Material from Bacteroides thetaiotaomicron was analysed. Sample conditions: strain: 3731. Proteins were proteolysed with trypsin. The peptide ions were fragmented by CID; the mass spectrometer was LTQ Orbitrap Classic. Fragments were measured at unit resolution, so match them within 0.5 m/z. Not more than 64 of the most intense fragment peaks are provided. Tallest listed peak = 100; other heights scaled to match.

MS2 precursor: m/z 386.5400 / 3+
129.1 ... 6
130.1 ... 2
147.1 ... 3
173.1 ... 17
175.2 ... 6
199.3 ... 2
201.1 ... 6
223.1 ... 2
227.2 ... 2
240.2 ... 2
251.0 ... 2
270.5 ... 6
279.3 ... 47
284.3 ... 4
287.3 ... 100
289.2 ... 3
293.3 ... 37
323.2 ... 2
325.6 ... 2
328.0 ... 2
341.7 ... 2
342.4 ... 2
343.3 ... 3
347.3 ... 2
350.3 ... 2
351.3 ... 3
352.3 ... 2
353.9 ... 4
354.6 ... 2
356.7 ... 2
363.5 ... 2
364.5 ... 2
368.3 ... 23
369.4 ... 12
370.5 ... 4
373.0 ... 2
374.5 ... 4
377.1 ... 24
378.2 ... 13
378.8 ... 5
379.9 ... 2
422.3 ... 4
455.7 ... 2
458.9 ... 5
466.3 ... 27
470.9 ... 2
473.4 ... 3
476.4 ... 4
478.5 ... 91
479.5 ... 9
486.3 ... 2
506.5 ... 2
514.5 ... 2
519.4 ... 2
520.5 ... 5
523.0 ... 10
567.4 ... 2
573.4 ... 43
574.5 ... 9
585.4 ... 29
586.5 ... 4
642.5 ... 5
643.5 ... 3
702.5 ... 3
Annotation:
y1 +K: 147.1
y5: 573.4
y5(2+): 287.3
y8(2+) +DEV: 458.9
y9(2+) +K: 523.0
b4: 486.3
b5 +V: 585.4
b5(2+): 293.3
y5 isotope: 574.5
b5 isotope: 586.5
Proposed peptide: LKDEVPEAEK - firm
Modifications: none | Calculated mass: 1156.5976 Da | Precursor error: +0.5 ppm | Matched intensity: 38% | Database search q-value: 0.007 | Organism: Bacteroides thetaiotaomicron | Stretches of unproven order: D3-E4, P6-E9